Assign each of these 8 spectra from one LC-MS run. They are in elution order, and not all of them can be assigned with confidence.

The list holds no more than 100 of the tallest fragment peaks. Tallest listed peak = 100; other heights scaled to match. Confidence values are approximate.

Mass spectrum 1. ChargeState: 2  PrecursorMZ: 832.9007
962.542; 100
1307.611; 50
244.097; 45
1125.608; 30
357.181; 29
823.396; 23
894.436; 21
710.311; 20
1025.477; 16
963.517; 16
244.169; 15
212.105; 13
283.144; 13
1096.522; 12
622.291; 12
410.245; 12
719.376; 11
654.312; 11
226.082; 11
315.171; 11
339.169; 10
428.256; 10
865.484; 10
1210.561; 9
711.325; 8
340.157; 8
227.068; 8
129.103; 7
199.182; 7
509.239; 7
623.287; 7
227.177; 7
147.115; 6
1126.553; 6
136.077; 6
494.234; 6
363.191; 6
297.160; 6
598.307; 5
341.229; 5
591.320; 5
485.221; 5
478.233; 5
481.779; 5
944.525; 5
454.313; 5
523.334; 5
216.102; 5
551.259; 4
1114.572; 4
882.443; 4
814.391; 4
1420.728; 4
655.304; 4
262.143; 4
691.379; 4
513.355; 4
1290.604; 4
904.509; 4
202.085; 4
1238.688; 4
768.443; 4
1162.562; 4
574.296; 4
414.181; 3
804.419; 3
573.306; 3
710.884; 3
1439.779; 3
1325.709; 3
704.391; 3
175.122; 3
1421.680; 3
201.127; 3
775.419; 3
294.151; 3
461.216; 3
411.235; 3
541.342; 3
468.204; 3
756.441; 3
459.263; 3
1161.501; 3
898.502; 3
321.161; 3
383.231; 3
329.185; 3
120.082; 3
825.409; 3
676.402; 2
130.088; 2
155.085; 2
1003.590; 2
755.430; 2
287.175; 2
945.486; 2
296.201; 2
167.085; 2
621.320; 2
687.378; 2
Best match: no reliable match

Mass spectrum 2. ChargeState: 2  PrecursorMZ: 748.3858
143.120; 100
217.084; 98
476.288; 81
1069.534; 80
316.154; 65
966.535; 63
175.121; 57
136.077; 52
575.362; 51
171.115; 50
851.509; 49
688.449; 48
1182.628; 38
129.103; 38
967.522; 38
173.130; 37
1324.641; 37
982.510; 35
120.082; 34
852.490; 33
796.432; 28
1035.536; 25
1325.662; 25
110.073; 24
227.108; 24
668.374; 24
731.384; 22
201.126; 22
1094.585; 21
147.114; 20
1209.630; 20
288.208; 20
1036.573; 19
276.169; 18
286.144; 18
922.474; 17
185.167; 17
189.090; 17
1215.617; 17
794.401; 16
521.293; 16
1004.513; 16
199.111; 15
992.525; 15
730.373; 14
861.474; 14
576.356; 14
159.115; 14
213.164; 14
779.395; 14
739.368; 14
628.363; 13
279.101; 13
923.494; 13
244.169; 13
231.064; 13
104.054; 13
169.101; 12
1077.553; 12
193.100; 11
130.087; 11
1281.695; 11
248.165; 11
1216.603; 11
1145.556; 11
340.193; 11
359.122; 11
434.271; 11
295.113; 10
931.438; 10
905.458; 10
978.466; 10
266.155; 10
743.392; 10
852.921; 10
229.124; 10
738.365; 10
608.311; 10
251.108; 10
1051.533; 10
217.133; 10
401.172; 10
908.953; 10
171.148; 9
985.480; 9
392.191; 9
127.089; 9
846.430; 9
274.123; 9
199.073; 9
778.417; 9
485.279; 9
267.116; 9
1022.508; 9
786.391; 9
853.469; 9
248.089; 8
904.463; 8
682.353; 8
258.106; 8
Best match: not identified

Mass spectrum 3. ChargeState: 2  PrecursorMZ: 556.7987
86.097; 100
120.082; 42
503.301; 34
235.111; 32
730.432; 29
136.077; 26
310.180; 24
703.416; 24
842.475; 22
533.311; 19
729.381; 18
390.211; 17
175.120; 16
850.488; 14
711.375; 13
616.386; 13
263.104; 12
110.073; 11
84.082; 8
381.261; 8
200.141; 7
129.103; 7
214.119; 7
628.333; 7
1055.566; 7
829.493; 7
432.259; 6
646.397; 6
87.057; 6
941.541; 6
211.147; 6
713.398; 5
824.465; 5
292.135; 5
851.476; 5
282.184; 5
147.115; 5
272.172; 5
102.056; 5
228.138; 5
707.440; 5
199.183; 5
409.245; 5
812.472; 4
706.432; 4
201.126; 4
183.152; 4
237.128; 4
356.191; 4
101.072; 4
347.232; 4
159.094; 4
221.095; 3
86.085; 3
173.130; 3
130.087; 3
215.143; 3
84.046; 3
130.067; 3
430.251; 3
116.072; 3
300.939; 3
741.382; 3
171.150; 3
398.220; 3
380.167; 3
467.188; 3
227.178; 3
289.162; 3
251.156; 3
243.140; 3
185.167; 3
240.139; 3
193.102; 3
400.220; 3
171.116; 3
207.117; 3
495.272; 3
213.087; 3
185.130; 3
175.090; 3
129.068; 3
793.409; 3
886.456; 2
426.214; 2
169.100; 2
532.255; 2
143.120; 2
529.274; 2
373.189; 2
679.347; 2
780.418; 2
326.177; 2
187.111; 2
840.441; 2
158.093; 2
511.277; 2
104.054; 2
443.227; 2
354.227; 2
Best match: no reliable match

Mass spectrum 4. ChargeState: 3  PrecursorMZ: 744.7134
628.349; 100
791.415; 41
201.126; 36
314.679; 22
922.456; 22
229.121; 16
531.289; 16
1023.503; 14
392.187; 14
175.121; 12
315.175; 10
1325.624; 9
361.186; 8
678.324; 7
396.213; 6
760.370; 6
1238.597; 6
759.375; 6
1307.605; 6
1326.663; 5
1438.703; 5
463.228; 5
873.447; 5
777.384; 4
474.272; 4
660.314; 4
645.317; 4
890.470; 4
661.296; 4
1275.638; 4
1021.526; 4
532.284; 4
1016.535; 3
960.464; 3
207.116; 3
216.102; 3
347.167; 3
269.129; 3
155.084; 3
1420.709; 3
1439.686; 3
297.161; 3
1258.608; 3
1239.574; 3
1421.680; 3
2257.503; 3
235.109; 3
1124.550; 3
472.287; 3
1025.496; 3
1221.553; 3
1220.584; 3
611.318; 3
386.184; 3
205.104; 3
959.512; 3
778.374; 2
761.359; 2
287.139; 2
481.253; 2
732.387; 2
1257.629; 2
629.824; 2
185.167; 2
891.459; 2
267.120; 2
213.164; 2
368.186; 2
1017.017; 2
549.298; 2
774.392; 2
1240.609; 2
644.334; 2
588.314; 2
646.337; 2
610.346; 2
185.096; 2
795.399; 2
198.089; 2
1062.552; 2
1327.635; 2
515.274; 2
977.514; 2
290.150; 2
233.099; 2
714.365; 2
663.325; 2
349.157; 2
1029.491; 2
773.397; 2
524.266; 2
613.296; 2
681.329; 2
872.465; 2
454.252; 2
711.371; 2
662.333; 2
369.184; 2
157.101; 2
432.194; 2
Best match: no peptide assigned

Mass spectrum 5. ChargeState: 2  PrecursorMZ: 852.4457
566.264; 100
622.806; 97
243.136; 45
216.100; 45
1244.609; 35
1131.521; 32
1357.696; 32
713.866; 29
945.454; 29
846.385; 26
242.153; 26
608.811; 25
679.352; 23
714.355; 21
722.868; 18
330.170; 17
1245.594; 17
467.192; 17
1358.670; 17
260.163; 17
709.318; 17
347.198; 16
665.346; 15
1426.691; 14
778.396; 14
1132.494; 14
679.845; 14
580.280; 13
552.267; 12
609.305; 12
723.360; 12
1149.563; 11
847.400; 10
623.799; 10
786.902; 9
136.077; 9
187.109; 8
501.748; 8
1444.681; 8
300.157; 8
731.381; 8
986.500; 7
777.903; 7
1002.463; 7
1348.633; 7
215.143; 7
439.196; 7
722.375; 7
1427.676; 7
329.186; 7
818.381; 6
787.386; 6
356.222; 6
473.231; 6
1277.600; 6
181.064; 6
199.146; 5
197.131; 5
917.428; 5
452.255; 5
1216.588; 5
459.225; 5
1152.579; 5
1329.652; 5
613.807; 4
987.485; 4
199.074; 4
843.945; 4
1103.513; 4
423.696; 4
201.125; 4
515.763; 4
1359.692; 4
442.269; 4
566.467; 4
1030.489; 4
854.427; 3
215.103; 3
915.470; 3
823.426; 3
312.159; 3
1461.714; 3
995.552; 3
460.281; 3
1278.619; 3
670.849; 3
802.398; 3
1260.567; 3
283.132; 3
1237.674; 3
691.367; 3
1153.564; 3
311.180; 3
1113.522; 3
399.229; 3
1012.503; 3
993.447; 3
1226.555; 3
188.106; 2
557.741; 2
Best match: not identified

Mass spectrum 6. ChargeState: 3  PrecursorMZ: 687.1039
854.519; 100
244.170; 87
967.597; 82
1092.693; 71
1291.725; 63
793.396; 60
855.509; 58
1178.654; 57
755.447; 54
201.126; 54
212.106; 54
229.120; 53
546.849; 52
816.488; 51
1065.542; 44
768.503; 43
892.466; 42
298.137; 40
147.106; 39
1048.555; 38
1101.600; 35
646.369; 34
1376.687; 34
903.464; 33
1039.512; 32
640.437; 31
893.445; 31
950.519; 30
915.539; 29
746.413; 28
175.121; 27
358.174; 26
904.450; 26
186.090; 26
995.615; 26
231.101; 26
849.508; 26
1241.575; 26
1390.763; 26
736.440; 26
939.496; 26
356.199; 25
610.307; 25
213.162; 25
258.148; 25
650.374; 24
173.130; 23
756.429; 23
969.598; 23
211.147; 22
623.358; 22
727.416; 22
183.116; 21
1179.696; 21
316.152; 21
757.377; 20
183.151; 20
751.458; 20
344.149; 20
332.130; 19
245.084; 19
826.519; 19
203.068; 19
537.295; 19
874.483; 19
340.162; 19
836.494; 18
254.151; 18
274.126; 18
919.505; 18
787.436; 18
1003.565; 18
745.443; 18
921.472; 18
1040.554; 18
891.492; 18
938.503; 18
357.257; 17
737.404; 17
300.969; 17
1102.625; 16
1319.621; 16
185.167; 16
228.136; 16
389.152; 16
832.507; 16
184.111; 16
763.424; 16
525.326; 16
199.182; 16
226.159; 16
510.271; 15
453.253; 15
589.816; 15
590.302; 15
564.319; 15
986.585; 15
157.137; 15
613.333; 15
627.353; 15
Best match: not identified

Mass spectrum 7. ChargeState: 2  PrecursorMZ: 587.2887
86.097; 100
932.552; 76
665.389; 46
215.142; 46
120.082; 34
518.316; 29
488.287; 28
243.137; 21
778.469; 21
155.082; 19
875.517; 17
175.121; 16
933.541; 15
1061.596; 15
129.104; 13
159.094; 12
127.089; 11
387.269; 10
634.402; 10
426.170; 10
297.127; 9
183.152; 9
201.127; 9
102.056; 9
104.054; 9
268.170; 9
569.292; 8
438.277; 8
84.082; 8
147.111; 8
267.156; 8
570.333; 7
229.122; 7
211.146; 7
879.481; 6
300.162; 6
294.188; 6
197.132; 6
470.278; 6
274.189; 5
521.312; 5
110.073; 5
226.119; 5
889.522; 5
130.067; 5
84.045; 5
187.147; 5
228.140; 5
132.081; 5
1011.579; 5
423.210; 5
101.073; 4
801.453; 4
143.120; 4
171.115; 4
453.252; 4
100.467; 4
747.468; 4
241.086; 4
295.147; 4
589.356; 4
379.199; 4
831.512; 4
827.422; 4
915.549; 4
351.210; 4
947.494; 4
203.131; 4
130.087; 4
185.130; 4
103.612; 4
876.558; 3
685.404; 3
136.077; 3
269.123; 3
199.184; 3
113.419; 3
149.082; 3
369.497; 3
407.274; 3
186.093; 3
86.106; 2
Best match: no confident match

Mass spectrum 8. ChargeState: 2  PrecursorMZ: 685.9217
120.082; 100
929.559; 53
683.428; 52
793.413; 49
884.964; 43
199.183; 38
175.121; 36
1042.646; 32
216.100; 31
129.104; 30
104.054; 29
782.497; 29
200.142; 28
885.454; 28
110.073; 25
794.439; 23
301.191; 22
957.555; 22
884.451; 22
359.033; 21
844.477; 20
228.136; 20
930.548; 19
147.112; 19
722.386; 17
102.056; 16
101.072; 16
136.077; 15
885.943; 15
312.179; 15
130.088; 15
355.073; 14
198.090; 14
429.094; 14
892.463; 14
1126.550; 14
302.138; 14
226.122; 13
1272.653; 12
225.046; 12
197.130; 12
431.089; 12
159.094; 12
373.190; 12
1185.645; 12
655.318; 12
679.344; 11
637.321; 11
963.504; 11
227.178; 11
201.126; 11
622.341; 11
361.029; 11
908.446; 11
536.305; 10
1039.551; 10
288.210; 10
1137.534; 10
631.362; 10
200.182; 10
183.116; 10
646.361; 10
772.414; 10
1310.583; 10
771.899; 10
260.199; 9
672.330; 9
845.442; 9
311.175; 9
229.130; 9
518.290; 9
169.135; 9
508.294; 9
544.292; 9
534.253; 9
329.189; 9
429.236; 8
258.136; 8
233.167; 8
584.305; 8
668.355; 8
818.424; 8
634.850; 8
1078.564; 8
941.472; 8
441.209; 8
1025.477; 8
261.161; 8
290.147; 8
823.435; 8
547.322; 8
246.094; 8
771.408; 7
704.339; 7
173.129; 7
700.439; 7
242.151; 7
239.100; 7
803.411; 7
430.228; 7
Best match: ASGLLFVPNILAR (confidence 95%)
Calculated mass: 1369.8082 Da
Bond coverage: 6 of 12
From protein: Endonuclease G, mitochondrial (ENDOG, Q14249)
Assigned peaks:
F immonium: 120.08
y8: 929.56
y6: 683.43
y1: 175.12
y9: 1042.65
b3: 216.10
y7: 782.50
a4: 301.19
b3-H2O: 198.09
b4-H2O: 311.18
y2-NH3: 229.13
b4: 329.19

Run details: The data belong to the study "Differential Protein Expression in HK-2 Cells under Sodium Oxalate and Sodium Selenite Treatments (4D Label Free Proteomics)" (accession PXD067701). The sample derives from Homo sapiens. Conditions of this sample: strain: HK-2; material: cells. Digestion: trypsin. Instrument: Q Exactive, HCD.